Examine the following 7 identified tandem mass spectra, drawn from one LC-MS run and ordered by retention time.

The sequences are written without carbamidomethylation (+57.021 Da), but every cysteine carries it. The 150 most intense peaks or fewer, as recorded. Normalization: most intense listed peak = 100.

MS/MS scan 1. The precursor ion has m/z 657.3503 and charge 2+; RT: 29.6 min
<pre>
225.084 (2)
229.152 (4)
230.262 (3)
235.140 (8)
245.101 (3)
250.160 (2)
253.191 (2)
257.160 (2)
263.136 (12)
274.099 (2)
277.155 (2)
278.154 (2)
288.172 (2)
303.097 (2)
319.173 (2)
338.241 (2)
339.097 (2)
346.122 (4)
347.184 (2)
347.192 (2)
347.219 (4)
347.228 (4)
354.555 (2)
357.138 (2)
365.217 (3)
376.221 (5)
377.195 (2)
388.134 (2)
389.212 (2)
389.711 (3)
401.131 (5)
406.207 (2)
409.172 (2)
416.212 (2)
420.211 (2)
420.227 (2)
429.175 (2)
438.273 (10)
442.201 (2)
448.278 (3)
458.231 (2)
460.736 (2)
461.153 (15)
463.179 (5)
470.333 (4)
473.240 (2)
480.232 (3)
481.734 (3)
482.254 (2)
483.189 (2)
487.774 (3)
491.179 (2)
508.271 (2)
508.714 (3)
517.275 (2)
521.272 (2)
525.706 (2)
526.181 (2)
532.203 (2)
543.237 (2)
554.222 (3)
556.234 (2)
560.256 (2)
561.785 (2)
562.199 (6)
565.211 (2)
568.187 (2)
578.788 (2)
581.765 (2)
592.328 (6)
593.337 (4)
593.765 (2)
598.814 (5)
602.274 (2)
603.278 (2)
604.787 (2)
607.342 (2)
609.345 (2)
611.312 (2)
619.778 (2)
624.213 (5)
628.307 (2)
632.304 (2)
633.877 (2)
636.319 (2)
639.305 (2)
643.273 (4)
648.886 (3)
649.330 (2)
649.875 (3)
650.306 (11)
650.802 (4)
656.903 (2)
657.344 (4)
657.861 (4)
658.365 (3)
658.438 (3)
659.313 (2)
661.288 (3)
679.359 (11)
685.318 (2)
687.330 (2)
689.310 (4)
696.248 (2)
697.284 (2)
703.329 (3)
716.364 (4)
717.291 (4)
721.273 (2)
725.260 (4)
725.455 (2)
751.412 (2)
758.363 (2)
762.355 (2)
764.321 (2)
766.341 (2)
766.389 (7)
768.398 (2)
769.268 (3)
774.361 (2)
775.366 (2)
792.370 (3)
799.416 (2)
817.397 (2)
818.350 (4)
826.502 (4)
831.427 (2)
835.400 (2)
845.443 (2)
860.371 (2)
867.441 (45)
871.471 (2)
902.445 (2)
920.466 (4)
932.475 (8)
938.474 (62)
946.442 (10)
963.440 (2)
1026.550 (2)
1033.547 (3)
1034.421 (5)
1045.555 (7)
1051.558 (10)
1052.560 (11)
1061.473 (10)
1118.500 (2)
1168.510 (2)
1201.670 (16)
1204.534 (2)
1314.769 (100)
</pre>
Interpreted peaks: 347.228 [y3]; 448.278 [y4]; 592.328 [y6]; 679.359 [y7]; 766.389 [y8]; 867.441 [y9]; 938.474 [y10]; 1051.558 [y11]; 263.136 [b2]; 376.221 [b3]; 920.466 [y10-H2O]; 460.736 [y10-H2O++]; 1033.547 [y11-H2O]; 517.275 [y11-H2O++]; 598.814 [y12-H2O++]; 235.140 [a2]; 657.344 [parent++]; 593.337 [y6 isotope]; 1052.560 [y11 isotope]
Call: VYIATSSGSTSIK
Assignment confidence: 99%
Formula: C57H96N14O21; Calculated mass: 1312.6874 Da; Precursor mass error: -1.1 ppm

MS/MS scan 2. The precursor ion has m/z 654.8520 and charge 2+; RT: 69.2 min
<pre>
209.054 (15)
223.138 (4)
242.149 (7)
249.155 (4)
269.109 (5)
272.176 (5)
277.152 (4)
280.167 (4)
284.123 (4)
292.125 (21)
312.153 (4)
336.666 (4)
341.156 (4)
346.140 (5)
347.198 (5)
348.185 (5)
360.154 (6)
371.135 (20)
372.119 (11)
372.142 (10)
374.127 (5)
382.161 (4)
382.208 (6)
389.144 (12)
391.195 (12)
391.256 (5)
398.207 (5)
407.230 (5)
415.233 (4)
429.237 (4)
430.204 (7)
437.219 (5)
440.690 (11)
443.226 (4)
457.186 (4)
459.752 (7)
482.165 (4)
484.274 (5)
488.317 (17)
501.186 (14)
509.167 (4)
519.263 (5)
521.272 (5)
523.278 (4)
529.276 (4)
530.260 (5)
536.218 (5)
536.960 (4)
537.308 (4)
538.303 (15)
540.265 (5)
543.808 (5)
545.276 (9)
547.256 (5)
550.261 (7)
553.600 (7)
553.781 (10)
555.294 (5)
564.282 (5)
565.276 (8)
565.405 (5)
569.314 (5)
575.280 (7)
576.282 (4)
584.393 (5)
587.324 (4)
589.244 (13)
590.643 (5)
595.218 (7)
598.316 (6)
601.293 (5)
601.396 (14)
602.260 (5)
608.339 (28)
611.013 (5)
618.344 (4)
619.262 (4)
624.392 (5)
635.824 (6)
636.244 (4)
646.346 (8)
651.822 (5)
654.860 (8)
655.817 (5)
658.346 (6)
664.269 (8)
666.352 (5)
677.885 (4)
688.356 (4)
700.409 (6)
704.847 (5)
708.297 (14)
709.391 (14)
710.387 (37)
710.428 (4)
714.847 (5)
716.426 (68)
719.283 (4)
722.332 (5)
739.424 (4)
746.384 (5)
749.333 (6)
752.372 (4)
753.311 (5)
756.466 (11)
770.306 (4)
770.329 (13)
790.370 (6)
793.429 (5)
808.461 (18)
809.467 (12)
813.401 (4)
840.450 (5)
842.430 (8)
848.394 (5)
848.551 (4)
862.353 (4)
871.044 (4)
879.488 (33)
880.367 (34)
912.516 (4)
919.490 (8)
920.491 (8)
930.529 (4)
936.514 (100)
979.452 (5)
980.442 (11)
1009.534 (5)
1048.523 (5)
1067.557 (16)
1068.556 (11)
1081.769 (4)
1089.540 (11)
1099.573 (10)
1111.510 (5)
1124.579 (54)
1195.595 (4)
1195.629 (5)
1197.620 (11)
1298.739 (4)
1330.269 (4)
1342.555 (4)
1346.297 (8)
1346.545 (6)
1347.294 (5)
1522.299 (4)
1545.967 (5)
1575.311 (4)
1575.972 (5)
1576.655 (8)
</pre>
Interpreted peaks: 488.317 [y4]; 601.396 [y5]; 716.426 [y6]; 879.488 [y7]; 936.514 [y8]; 1067.557 [y9]; 1124.579 [y10]; 1195.629 [y11]; 598.316 [y11++]; 242.149 [b3]; 430.204 [b5]; 708.297 [b7]; 919.490 [y8-NH3]; 459.752 [y8-H2O++]; 553.781 [y10-H2O++]; 646.346 [parent-NH3++]; 920.491 [y8-NH3 isotope]; 1068.556 [y9 isotope]
Call: LAGMGYDIVTLR
Assignment confidence: 99%
Formula: C58H97N15O17S; Calculated mass: 1307.6908 Da; Precursor mass error: -1.0 ppm

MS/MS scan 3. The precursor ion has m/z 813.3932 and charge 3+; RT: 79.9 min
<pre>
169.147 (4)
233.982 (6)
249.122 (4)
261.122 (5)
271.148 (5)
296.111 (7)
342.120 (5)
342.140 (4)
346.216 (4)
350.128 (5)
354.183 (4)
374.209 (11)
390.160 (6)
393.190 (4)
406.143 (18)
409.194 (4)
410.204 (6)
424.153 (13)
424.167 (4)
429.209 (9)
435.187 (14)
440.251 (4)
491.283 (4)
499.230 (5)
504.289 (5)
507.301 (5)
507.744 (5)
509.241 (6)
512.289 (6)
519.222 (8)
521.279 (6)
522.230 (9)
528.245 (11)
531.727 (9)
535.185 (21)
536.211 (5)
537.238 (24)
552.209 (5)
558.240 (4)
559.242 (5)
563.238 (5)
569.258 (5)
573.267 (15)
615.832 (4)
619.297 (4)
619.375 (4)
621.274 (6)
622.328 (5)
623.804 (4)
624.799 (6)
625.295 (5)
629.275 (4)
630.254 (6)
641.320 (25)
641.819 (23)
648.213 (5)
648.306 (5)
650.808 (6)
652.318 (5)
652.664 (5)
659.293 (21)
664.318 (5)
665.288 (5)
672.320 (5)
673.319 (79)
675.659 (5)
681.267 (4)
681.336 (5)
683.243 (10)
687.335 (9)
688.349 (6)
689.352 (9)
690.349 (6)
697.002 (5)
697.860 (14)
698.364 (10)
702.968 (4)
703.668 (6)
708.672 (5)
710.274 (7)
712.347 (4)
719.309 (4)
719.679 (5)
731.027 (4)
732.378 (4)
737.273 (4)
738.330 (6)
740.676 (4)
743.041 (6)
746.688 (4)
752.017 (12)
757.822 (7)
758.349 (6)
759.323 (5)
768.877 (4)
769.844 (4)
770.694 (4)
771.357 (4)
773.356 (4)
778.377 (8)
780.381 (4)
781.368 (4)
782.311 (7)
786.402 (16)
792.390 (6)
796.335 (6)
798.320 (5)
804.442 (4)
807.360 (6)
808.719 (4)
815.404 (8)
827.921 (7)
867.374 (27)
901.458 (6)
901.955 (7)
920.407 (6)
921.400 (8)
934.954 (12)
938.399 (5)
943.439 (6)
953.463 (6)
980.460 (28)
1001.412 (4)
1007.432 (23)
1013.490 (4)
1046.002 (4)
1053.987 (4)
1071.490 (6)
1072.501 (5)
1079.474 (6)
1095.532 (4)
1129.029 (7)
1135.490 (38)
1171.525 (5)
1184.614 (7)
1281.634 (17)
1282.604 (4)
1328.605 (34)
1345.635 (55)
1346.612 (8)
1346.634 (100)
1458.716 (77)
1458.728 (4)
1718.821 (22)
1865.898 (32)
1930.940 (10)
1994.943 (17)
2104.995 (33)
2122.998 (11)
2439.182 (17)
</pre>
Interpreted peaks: 393.190 [y3]; 522.230 [y4]; 659.293 [y5]; 920.407 [y7]; 1007.432 [y8]; 1135.490 [y10]; 624.799 [y11++]; 1345.635 [y12]; 673.319 [y12++]; 1458.716 [y13]; 786.402 [y14++]; 1718.821 [y15]; 1865.898 [y16]; 1994.943 [y17]; 2122.998 [y18]; 752.017 [y19+++]; 573.267 [b5]; 867.374 [b7]; 980.460 [b8]; 943.439 [y8-CH4SO]; 1071.490 [y10-CH4SO]; 559.242 [y10-H2O++]; 1281.634 [y12-CH4SO]; 1328.605 [y12-NH3]; 641.320 [y12-CH4SO++]; 664.318 [y12-H2O++]; 1930.940 [y17-CH4SO]; 2104.995 [y18-H2O]; 374.209 [int(M[+15.9949]IL)]; 406.143 [int(EFM[+15.9949]-H2O)]; 424.153 [int(EFM[+15.9949])]; 521.279 [int(FM[+15.9949]IL)]; 537.238 [int(EFM[+15.9949]I)]; 552.209 [int(QEFM[+15.9949])]; 625.295 [y11++ isotope]; 641.819 [y12-CH4SO++ isotope]; 1072.501 [y10-CH4SO isotope]
Call: LAMQEFM[+15.9949]ILPIGASNFHEAM[+15.9949]R
Assignment confidence: 99%
Formula: C107H168N28O31S3; Calculated mass: 2437.1592 Da; Precursor mass error: -0.6 ppm

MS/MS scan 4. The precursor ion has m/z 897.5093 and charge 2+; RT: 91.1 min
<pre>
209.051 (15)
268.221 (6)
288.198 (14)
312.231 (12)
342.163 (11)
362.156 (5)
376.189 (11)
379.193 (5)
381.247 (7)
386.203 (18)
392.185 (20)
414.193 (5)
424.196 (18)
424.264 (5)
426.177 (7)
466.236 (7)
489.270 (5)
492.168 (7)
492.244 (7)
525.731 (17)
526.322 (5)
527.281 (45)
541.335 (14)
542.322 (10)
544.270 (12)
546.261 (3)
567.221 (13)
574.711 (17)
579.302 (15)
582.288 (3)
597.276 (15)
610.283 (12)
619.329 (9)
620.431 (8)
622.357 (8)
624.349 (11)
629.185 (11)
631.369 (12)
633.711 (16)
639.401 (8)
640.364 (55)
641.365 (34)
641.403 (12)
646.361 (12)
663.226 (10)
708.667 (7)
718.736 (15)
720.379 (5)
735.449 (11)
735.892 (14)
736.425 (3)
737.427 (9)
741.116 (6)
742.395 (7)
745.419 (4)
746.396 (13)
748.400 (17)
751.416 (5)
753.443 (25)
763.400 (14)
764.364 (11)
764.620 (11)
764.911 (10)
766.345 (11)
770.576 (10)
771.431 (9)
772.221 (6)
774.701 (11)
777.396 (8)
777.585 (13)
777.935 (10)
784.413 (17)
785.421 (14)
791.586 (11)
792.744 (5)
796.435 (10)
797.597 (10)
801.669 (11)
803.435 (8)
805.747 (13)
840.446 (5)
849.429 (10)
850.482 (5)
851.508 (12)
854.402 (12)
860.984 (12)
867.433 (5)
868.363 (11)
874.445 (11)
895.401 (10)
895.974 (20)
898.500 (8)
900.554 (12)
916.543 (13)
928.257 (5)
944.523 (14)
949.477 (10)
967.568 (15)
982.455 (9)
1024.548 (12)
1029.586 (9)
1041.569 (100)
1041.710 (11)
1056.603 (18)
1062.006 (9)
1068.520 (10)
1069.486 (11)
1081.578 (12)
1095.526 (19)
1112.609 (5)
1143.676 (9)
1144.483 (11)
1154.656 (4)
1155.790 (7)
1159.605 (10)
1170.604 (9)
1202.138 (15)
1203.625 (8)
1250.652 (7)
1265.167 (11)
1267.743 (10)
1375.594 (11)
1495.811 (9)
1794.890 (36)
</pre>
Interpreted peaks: 748.400 [y6]; 944.523 [y8]; 1041.569 [y9]; 1154.656 [y10]; 1267.743 [y11]; 784.413 [y14++]; 527.281 [b5]; 640.364 [b6]; 753.443 [b7]; 1143.676 [b11]; 392.185 [y3-NH3]; 1024.548 [y9-NH3]; 622.357 [b6-H2O]; 735.449 [b7-H2O]; 736.425 [b7-NH3]; 1029.586 [b10-NH3]; 641.365 [b6 isotope]
Call: ILNADLIPPVPEISFR
Assignment confidence: 90%
Formula: C84H136N20O23; Calculated mass: 1793.0087 Da; Precursor mass error: -2.6 ppm

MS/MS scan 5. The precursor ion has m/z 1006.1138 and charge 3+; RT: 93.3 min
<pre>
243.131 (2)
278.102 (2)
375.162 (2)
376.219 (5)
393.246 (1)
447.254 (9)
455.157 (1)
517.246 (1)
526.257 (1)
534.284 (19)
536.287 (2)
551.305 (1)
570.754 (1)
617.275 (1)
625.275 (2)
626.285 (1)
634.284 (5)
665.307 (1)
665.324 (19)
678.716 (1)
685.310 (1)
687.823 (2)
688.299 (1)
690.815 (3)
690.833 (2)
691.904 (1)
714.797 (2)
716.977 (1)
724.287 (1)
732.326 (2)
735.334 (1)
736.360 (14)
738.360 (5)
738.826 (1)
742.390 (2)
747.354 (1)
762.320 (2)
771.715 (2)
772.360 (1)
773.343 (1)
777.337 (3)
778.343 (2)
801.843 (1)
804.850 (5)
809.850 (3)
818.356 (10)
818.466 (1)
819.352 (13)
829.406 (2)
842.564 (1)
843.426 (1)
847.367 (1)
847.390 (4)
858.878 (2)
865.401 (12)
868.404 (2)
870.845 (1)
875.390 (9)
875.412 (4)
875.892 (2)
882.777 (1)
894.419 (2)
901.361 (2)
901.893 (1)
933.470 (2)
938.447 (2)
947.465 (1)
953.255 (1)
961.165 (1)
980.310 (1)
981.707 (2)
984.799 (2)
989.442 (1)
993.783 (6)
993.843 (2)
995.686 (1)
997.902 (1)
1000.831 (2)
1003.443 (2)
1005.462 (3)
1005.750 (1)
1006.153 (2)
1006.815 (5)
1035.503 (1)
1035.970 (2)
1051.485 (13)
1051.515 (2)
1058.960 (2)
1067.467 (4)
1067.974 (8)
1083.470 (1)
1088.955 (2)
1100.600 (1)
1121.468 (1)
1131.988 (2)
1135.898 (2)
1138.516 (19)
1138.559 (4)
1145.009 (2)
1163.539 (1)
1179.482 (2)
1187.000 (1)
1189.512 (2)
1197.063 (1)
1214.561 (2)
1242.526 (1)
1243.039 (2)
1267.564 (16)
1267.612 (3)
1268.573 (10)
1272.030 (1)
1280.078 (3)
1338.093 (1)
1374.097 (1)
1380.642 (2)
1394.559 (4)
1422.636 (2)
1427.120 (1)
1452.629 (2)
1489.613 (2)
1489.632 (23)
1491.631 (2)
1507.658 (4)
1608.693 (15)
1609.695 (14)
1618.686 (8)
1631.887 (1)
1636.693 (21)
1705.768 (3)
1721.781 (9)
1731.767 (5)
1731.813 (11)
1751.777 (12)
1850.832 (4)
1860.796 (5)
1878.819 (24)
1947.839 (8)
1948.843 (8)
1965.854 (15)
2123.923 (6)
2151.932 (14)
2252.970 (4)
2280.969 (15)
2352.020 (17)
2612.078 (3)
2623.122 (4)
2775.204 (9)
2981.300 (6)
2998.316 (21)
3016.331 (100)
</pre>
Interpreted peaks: 376.219 [y3]; 447.254 [y4]; 534.284 [y5]; 665.324 [y6]; 736.360 [y7]; 865.401 [y8]; 1051.485 [y9]; 1138.516 [y10]; 1267.564 [y11]; 634.284 [y11++]; 1380.642 [y12]; 690.833 [y12++]; 901.893 [y15++]; 243.131 [b2]; 617.275 [b6]; 901.361 [b8]; 1214.561 [b11]; 1489.632 [b13]; 1636.693 [b14]; 875.390 [b15++]; 1878.819 [b16]; 1965.854 [b17]; 2151.932 [b18]; 2280.969 [b19]; 2352.020 [b20]; 847.390 [y8-H2O]; 517.246 [y9-H2O++]; 625.275 [y11-H2O++]; 1242.526 [y21-NH3++]; 1083.470 [b10-H2O]; 1618.686 [b14-H2O]; 809.850 [b14-H2O++]; 1731.767 [b15-H2O]; 1860.796 [b16-H2O]; 1947.839 [b17-H2O]; 1067.467 [b18-H2O++]; 1131.988 [b19-H2O++]; 2623.122 [b23-H2O]; 1427.120 [b25-NH3++]; 1608.693 [a14]; 1850.832 [a16]; 2123.923 [a18]; 2252.970 [a19]; 3016.331 [parent]; 875.892 [b15++ isotope]; 1067.974 [b18-H2O++ isotope]; 1268.573 [y11 isotope]; 1609.695 [a14 isotope]; 1948.843 [b17-H2O isotope]
Call: LETDGTM[+15.9949]HVTLCDFIESWEAMSATQK
Assignment confidence: 99%
Formula: C128H198N32O46S3; Calculated mass: 3015.3300 Da; Precursor mass error: -3.5 ppm

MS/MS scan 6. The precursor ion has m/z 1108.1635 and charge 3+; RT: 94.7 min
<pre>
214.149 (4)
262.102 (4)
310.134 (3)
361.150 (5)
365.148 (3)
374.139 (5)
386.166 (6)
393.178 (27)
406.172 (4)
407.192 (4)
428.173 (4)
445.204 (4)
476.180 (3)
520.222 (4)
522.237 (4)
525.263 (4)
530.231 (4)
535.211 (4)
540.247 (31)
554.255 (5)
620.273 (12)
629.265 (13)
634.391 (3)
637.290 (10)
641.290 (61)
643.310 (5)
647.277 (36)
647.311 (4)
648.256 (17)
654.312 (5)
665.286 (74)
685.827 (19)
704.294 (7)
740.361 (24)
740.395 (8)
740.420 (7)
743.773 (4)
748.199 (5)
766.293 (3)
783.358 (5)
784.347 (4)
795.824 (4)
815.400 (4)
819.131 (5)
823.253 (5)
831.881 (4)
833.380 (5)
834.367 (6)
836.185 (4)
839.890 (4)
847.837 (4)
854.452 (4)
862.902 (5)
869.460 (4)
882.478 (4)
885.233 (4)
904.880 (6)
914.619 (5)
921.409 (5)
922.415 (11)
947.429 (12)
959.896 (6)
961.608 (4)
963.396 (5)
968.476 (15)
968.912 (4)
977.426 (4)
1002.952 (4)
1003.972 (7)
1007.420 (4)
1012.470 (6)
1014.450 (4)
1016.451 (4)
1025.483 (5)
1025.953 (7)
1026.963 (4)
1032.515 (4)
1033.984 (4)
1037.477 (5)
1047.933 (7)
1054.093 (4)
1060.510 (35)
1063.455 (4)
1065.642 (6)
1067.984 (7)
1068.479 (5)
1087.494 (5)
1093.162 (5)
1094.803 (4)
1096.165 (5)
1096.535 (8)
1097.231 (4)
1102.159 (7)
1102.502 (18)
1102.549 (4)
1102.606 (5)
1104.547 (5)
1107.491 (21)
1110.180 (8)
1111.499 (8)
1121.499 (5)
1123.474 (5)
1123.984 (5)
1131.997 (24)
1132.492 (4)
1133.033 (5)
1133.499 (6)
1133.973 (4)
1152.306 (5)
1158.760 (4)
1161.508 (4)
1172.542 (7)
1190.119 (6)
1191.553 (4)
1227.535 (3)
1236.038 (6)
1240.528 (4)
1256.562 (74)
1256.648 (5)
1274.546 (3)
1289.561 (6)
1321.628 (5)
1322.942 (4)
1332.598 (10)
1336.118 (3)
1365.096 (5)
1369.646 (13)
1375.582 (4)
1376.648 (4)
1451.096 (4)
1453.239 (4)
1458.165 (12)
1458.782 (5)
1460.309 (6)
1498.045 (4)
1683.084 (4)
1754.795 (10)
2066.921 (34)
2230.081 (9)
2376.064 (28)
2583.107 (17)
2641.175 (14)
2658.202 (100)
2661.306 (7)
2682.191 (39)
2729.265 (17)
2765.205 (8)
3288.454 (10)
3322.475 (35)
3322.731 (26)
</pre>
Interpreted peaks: 393.178 [y3]; 540.247 [y4]; 641.290 [y5]; 740.361 [y6]; 968.476 [y8]; 1096.535 [y9]; 1256.562 [y10]; 1369.646 [y11]; 1754.795 [y14]; 1002.952 [y16++]; 1131.997 [y18++]; 2376.064 [y19]; 2658.202 [y22]; 2729.265 [y23]; 406.172 [b4]; 665.286 [b7]; 833.380 [b9]; 947.429 [b10]; 1060.510 [b11]; 2066.921 [b19]; 2583.107 [b23]; 2682.191 [b24]; 522.237 [y4-H2O]; 620.273 [y10-NH3++]; 1123.474 [y18-NH3++]; 2641.175 [y22-NH3]; 476.180 [b5-NH3]; 647.277 [b7-H2O]; 648.256 [b7-NH3]; 2765.205 [b25-H2O]; 637.290 [a7]; 1032.515 [a11]; 1102.159 [parent-H2O+++]; 1102.502 [parent-NH3+++]; 3322.475 [parent]; 386.166 [int(QEQ)]; 525.263 [int(PANIE)]; 654.312 [int(PANIEE)]; 1123.984 [y18-NH3++ isotope]; 1132.492 [y18++ isotope]
Call: GYGQSTAPANIEEYSQEQICQDLVTFMDK
Assignment confidence: 99%
Formula: C142H216N36O52S2; Calculated mass: 3321.4806 Da; Precursor mass error: -3.6 ppm

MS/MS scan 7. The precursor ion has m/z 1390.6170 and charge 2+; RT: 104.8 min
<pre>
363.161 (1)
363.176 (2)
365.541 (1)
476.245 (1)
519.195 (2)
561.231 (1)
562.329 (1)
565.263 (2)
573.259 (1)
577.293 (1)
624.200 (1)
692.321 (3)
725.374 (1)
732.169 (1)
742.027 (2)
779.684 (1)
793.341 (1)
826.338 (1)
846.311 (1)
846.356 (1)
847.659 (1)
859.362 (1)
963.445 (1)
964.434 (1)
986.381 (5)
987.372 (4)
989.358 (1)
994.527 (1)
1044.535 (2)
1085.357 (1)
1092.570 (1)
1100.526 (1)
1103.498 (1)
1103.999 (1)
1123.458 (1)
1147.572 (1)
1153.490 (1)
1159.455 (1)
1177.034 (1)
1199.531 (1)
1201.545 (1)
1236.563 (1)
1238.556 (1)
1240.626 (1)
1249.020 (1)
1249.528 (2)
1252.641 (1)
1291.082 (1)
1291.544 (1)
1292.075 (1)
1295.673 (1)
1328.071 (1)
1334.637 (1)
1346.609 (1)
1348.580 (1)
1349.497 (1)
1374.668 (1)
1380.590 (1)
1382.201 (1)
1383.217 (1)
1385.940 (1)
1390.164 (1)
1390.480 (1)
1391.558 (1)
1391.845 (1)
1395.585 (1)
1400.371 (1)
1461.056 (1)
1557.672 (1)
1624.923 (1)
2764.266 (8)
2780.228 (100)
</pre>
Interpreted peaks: 565.263 [y5]; 826.338 [y7]; 986.381 [y8]; 1291.082 [y22++]; 363.161 [b3]; 476.245 [b4]; 577.293 [b5]; 692.321 [b6]; 963.445 [b9]; 1123.458 [b10]; 1236.563 [b11]; 846.356 [b8-H2O]; 1346.609 [b12-H2O]; 2780.228 [parent]
Call: AQYITDGDVCIQAFLVCCTEMASK
Assignment confidence: 90%
Formula: C117H186N30O40S4; Calculated mass: 2779.2325 Da; Precursor mass error: -4.7 ppm

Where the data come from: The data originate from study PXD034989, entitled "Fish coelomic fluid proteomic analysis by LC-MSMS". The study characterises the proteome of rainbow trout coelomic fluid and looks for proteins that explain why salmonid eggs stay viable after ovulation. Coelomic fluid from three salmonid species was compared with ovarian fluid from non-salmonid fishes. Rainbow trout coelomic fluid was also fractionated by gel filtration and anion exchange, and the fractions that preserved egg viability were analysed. Digestion: trypsin. Instrument = timsTOF Pro.